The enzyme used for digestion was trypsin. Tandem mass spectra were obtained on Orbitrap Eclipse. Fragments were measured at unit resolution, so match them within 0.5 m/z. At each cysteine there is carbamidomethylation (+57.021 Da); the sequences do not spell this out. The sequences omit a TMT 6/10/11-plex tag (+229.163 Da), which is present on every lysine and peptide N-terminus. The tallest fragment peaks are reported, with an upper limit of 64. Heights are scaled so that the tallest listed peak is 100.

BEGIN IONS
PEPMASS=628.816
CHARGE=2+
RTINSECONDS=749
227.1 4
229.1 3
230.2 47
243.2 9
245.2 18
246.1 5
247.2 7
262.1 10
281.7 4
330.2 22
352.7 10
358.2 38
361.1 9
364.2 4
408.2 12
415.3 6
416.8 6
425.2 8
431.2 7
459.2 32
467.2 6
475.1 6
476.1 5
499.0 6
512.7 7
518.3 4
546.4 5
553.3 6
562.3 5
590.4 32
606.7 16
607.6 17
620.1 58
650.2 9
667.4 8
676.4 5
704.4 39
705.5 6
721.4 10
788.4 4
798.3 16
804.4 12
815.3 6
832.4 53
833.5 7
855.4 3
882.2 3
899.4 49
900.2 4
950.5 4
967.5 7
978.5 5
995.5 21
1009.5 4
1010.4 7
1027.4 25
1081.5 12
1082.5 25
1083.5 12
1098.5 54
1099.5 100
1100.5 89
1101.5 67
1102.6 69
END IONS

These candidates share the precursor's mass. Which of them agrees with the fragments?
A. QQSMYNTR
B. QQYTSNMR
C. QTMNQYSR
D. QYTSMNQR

It's C: QTMNQYSR. Per candidate, the matched b and y ions number 5 for A, 3 for B, 13 for C and 4 for D.

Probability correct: 0.99
Fragment ions: 245.2 (y2-NH3); 262.1 (y2); 330.2 (a1); 358.2 (b1); 408.2 (y3-NH3); 425.2 (y3); 431.2 (a2); 459.2 (b2); 553.3 (y4); 562.3 (a3); 590.4 (b3); 620.1 (prec-H2O(2+)); 650.2 (y5-NH3); 667.4 (y5); 676.4 (a4); 704.4 (b4); 705.5 (b4 13C); 798.3 (y6); 815.3 (b5-NH3); 832.4 (b5); 833.5 (b5 13C); 899.4 (y7); 900.2 (y7 13C); 967.5 (a6); 978.5 (b6-NH3); 995.5 (b6); 1082.5 (b7); 1083.5 (b7 13C)